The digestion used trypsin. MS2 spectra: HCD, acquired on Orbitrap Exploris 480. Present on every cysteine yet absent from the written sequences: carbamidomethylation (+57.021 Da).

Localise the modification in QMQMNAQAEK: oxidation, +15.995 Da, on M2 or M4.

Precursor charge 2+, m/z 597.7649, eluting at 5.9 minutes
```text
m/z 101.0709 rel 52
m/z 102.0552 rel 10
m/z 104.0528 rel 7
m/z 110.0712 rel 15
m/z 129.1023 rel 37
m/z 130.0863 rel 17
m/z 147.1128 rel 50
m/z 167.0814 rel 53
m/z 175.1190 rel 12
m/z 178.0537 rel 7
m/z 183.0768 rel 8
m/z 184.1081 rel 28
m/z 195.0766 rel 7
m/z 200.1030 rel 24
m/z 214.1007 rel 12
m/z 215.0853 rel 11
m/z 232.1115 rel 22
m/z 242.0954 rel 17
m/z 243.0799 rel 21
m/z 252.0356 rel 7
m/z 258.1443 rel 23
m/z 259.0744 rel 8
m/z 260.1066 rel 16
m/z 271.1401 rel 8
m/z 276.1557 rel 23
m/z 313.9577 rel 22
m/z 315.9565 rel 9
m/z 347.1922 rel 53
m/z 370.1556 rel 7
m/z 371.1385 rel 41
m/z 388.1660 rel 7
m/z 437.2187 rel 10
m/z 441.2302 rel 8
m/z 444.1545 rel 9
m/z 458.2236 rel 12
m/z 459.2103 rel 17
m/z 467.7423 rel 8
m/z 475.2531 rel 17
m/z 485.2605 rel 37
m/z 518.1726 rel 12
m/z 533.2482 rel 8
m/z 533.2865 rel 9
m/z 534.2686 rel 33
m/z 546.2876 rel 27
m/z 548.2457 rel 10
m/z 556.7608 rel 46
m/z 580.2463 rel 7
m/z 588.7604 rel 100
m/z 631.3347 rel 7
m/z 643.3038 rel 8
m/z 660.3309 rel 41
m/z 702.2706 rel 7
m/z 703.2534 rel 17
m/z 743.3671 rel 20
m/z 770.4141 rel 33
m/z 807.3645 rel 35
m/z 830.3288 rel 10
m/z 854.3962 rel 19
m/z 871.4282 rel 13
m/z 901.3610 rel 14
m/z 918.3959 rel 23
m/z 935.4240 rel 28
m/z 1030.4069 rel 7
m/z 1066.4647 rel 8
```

The residue carrying it is M4: QMQM(+15.99)NAQAEK. There is a fit between b(2) at 260.1066, y(7) at 807.3645 and y(8) at 935.4240 and M4, and none between b(2) at 260.1066, y(7) at 807.3645 and y(8) at 935.4240 and M2.

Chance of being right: 99%
Fragment assignments:
y(1) 147.1128
y(2) 276.1557
y(3) 347.1922
y(4) 475.2531
y(5) 546.2876
y(6) 660.3309
y(7) 807.3645
y(8) 935.4240
y(9) 1066.4647
b(2) 260.1066
b(3) 388.1660
y(1)-H2O 129.1023
y(1)-NH3 130.0863
y(2)-H2O 258.1443
y(4)-NH3 458.2236
y(6)-NH3 643.3038
y(7)-CH4SO 743.3671
y(8)-CH4SO 871.4282
y(8)-NH3 918.3959
y(8)-H2O++ 459.2103
b(2)-H2O 242.0954
b(2)-NH3 243.0799
b(3)-H2O 370.1556
b(3)-NH3 371.1385
b(4)-NH3 518.1726
b(6)-H2O 702.2706
b(6)-NH3 703.2534
b(7)-H2O 830.3288
b(8)-H2O 901.3610
b(9)-H2O 1030.4069
a(1) 101.0709
a(2) 232.1115
precursor-H2O++ 588.7604
int AQ 200.1030
int AQA 271.1401
imm E 102.0552
imm M 104.0528